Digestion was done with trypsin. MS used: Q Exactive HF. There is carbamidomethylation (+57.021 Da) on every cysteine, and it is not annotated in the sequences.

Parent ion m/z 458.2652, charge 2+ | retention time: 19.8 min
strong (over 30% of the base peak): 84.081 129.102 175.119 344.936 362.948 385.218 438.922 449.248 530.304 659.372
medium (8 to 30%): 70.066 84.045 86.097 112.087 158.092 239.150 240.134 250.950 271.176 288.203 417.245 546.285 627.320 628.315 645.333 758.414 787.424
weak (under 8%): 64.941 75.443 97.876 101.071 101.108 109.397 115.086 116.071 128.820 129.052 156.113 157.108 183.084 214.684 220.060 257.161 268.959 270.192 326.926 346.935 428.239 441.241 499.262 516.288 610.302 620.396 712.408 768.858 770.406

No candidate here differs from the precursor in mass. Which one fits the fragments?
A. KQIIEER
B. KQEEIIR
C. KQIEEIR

(C)
b and y ions matched in the spectrum: 5 for A, 5 for B and 7 for C.

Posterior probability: 99%
Fragment annotation: 84.045 (immonium E-18) | 84.081 (immonium K-17) | 86.097 (immonium L/I) | 101.071 (immonium Q) | 101.108 (a1) | 112.087 (immonium R-17) | 157.108 (y1-18) | 158.092 (y1-17) | 175.119 (y1) | 239.150 (b2-18) | 240.134 (b2-17) | 257.161 (b2) | 270.192 (y2-18) | 271.176 (y2-17) | 288.203 (y2) | 417.245 (y3) | 546.285 (y4) | 659.372 (y5) | 770.406 (y6-17) | 787.424 (y6)